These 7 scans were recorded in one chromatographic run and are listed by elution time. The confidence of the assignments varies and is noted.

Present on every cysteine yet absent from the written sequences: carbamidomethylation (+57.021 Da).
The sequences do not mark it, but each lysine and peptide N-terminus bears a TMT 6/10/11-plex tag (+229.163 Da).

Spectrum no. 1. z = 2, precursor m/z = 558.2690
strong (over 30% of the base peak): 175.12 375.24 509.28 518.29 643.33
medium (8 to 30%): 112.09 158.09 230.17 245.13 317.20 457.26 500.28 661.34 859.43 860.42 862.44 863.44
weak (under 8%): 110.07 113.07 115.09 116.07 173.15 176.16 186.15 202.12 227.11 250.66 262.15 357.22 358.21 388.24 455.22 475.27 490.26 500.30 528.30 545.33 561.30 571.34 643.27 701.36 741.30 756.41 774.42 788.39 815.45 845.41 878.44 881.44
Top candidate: SAS(ph)ADLSR - almost certain
Taxon: Mus musculus
Measured neutral mass: 1114.523 Da
Explained peaks: imm R-NH3 112.09; y1-NH3 158.09; y1 175.12; tag ion 230.17; y2-NH3 245.13; y2 262.15; b1 317.20; y3-H2O 357.22; y3-NH3 358.21; y3 375.24; b2 388.24; b3-H3PO4 457.26; y4 490.26; p-H3PO4^2 509.28; b4-H3PO4 528.30; y5 561.30; b5-H3PO4 643.33; y7-H3PO4 701.36; b5 741.30; b6-H3PO4 756.41

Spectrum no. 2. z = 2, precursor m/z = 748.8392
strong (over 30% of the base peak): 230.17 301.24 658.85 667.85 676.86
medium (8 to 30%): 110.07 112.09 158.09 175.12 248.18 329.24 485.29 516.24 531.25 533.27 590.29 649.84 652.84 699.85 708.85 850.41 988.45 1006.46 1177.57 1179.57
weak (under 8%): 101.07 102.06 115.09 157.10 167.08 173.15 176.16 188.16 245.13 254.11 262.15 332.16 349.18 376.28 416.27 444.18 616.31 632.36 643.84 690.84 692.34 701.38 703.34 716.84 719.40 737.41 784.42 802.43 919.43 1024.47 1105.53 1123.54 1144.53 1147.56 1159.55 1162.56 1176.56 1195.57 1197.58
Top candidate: VSS(ph)FSM(ox)PSSSR - highly likely / VSSFS(ph)M(ox)PSSSR - less likely
The doubt is over which residue is modified.
Taxon: Mus musculus
Measured neutral mass: 1495.664 Da
Explained peaks for the leading candidate: imm R-NH3 112.09; y1-NH3 158.09; y1 175.12; tag ion 230.17; y2-NH3 245.13; y2 262.15; a1 301.24; b1 329.24; y3-NH3 332.16; y3 349.18; b2 416.27; b3-H3PO4 485.29; y5-NH3 516.24; y5 533.27; y6-CH4SO 616.31; b4-H3PO4 632.36; p-H3PO4^2 699.85; y7-CH4SO 703.34; p-CH4SO^2 716.84; b5-H3PO4 719.40; y8-CH4SO 850.41

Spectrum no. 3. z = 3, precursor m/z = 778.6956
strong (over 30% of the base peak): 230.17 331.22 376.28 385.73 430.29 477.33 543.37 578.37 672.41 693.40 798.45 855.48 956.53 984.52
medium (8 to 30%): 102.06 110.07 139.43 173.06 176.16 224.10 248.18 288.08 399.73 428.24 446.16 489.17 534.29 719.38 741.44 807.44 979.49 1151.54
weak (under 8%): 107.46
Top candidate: TVLES(ph)GGETGDGDNDTTK - almost certain
Taxon: Mus musculus
Measured neutral mass: 2333.065 Da
Explained peaks: imm E 102.06; internal-GD 173.06; tag ion 230.17; internal-DGD 288.08; b1 331.22; y1 376.28; b2 430.29; internal-DNDT 446.16; y2 477.33; b3 543.37; y3 578.37; b4 672.41; y4 693.40; b5-H3PO4 741.44; b6-H3PO4 798.45; y5 807.44; b7-H3PO4 855.48; y7 979.49; b8-H3PO4 984.52; y9 1151.54

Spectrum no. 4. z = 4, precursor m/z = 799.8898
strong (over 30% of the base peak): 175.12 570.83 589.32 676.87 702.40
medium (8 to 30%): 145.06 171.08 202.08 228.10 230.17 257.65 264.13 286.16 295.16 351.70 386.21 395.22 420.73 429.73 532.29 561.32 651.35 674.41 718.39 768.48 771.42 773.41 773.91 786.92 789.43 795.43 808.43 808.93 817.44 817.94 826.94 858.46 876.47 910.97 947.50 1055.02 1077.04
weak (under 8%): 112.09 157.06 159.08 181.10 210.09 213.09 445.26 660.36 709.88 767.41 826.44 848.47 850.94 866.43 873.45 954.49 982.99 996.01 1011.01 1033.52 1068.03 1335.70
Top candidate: TNSGISSASGGSTEPTT(ph)PDSERPAQALLR - highly likely
Taxon: Mus musculus
Measured neutral mass: 3195.530 Da
Explained peaks: imm R-NH3 112.09; internal-SG 145.06; internal-SA 159.08; y1 175.12; internal-NS 202.08; internal-PD 213.09; tag ion 230.17; b2 445.26; b3 532.29; a4 561.32; y10^2 570.83; b4 589.32; a5 674.41; y12^2 676.87; b5 702.40; y13-H3PO4^2 718.39; y7 768.48; b6-H2O 771.42; b6 789.43; y15-H3PO4^2 817.44; y15-H3PO4^2 isotope 817.94; a7 848.47; b7-H2O 858.46; y15^2 866.43; b7 876.47; b8 947.50; y12-NH3 1335.70

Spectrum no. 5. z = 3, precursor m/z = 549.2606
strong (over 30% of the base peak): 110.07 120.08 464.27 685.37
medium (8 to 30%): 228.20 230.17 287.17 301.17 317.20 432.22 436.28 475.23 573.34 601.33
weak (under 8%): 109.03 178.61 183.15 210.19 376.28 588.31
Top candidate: SFHFDPLSS(ph)GSR - less likely / SFHFDPLSSGS(ph)R - less likely / SFHFDPLS(ph)SGSR - less likely
The doubt is over which residue is modified.
Taxon: Mus musculus
Measured neutral mass: 1644.760 Da
Explained peaks for the leading candidate: imm H 110.07; imm F 120.08; tag ion 230.17; b3^2 301.17; b1 317.20; b5^2 432.22; a2 436.28; b2 464.27; y5-H3PO4 475.23; a3 573.34; y6-H3PO4 588.31; b3 601.33; y7-H3PO4 685.37

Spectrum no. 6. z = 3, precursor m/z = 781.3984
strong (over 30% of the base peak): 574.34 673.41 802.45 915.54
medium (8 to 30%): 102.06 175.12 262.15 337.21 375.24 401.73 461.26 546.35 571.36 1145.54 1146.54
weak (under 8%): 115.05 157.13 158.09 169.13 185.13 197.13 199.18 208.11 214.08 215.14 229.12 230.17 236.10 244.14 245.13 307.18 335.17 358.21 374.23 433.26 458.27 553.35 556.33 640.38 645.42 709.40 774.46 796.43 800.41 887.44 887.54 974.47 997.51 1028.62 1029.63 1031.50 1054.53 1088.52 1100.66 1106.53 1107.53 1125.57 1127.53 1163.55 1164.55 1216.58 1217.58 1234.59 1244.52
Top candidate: SGSIVELLAGGGSSCS(ph)PVLSR - almost certain
Taxon: Mus musculus
Measured neutral mass: 2341.173 Da
Explained peaks: imm E 102.06; internal-GG 115.05; internal-LA-CO 157.13; y1-NH3 158.09; internal-PV-CO 169.13; y1 175.12; internal-LA 185.13; internal-PV 197.13; internal-VE 229.12; tag ion 230.17; y2-H2O 244.14; y2-NH3 245.13; y2 262.15; y3-NH3 358.21; b2 374.23; y3 375.24; a3 433.26; b3 461.26; a4 546.35; y5-H2O 553.35; b4-H2O 556.33; y5 571.36; b4 574.34; y6-H3PO4 640.38; a5 645.42; b5 673.41; a6 774.46; y7-H3PO4 800.41; b6 802.45; y8-H3PO4 887.44; a7 887.54; b7 915.54; y9-H3PO4 974.47; b8 1028.62; b8 isotope 1029.63; y10-H3PO4 1031.50; y11-H3PO4 1088.52; y12-H3PO4 1145.54; y12-H3PO4 isotope 1146.54; y13-H3PO4 1216.58; y13-H3PO4 isotope 1217.58

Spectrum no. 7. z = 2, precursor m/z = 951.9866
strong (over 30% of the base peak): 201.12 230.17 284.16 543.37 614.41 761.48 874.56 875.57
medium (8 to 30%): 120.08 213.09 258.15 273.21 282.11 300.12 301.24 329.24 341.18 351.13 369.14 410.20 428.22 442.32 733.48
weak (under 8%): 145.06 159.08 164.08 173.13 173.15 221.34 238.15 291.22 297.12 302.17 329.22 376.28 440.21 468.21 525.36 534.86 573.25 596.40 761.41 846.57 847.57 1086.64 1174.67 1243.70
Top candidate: VLTAFLPDSSVSGTS(ph)L - more likely than not / VLTAFLPDSS(ph)VSGTSL - less likely / VLTAFLPDSSVS(ph)GTSL - less likely / VLTAFLPDSSVSGT(ph)SL - less likely
The doubt is over which residue is modified.
Taxon: Mus musculus
Measured neutral mass: 1901.959 Da
Explained peaks for the leading candidate: imm F 120.08; internal-SG 145.06; internal-GT 159.08; y2-H3PO4 201.12; internal-PD 213.09; tag ion 230.17; internal-PDS-H2O 282.11; internal-PDS 300.12; a1 301.24; y3-H3PO4 302.17; b1 329.24; b2 442.32; b3-H2O 525.36; b3 543.37; internal-PDSSVS 573.25; b4-H2O 596.40; b4 614.41; a5 733.48; b5 761.48; a6 846.57; b6 874.56; b6 isotope 875.57; b8 1086.64

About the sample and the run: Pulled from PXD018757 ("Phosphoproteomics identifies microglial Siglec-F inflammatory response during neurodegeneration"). The origin of the sample is Mus musculus. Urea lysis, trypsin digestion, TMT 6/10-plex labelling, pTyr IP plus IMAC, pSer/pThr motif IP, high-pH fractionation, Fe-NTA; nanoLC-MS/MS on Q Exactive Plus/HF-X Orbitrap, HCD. Recorded for this sample: method: TMT labelled, phosphopeptide enrichment, LC-MS/MS. The enzyme used for digestion was trypsin. Dissociation method: HCD.